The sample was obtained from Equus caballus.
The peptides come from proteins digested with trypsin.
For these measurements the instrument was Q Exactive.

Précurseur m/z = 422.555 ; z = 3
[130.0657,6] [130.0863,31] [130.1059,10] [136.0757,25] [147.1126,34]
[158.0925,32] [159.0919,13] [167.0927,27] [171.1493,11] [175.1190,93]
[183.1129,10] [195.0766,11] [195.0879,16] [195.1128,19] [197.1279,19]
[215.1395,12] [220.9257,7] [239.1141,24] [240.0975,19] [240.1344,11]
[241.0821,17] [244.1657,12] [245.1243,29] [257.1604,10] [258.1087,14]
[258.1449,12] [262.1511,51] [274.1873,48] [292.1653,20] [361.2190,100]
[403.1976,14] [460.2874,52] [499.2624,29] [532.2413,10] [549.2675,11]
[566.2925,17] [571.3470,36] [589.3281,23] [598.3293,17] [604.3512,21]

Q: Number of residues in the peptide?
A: Its length is 10 residues.

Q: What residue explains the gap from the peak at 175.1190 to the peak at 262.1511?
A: The gap equals 87.0321 and corresponds to serine (S), which has a residue mass of 87.0320.

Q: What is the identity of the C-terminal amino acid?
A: Arginine (R).

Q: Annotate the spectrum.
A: y1 (175.12), y2 (262.15), y3 (361.22), y4 (460.29), y5 (589.33), b2 (292.17), b4 (549.27), y1-17 (158.09), y2-17 (245.12), b3-18 (403.20), b4-17 (532.24), int EQ-18 (240.10), int EQ (258.11), imm(Y) (136.08)

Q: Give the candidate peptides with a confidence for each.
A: KYEQQEVVSR
Match confidence: confident, 99%